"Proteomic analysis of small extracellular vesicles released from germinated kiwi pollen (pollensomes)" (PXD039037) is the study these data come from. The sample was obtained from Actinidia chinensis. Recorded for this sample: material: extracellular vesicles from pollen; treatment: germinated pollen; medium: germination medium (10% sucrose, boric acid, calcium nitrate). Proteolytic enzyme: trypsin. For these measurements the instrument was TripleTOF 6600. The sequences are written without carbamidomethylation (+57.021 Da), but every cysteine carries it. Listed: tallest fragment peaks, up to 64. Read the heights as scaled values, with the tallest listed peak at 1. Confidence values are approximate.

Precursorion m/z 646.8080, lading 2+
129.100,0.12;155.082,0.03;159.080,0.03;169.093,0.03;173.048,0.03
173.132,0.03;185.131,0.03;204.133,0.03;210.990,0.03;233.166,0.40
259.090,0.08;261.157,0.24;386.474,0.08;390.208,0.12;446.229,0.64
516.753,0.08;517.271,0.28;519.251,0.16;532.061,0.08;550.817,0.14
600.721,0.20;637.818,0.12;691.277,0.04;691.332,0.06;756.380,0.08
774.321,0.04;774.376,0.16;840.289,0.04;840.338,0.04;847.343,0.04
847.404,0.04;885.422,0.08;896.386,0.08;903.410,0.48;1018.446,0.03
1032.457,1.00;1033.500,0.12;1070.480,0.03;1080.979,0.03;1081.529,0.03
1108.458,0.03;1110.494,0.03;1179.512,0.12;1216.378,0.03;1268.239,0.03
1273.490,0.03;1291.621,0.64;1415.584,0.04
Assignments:
mz,ion
446.229,y4
517.271,y5
774.376,y7
903.410,y8
1032.457,y9
1179.512,y10
261.157,b2
390.208,b3
519.251,b4
885.422,y8-H2O
233.166,a2
259.090,int. EE
Assignment: LFEEQEAPSSR, confident
Modifications: none
Molecular formula: C55H85N15O21
Calculated monoisotopic mass: 1291.6044 Da
Precursor mass error: -2.3 ppm
Explained intensity: 59%
Precursor neutral mass: 1291.601 Da
Residues the ladder does not order: Q5-E6, P8-R11